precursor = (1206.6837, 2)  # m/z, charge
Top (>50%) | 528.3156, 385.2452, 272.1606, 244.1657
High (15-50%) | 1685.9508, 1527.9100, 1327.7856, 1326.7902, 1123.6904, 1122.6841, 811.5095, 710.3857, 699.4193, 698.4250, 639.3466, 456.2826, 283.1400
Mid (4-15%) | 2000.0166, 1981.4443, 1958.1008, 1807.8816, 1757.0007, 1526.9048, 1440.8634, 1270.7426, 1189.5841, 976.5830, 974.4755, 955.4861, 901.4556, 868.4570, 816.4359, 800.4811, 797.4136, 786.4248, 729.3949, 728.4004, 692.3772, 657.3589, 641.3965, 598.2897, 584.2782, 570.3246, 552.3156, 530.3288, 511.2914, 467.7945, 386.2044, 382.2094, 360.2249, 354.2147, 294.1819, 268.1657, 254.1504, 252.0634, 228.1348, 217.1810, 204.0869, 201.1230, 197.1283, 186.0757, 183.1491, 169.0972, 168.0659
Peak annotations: y3+ +NVK = 360.2249; y5+ +PA = 528.3156; y6+ +L = 641.3965; y7+ +G = 698.4250; y8+ +L = 811.5095; y11+ +PTI = 1122.6841; y13+ +GF = 1326.7902; y15+ +SI = 1526.9048; b2+ +[Carbamidomethyl]-TI = 272.1606; b3+ +L = 385.2452; b4+ +A = 456.2826; b5+ +N = 570.3246; b6+ +S = 657.3589; b7+ +A = 728.4004; y5-NH3+ = 511.2914; b2-H2O+ = 254.1504; b5-H2O+ = 552.3156; b6-H2O+ = 639.3466; b7-H2O+ = 710.3857; b8-H2O+ = 797.4136; b9-H2O+ = 868.4570; b10-H2O+ = 955.4861; a2+ = 244.1657; internal PA = 169.0972; internal SI = 201.1230; internal GLP = 268.1657; internal PAN = 283.1400; internal PANV = 382.2094; internal LANS = 386.2044; y11+ 13C = 1123.6904; y13+ 13C = 1327.7856; y15+ 13C = 1527.9100
Best candidate: [Carbamidomethyl]-TILANSASASIGFPTILGLPANVK (moderate)
Observed mass: 2411.353 Da

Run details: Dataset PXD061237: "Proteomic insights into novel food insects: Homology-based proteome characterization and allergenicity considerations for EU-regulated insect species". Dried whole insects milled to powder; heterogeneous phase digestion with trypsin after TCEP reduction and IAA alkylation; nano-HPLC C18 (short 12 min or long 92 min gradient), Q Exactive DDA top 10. Proteolysis: trypsin. Instrument of acquisition: Q Exactive HF.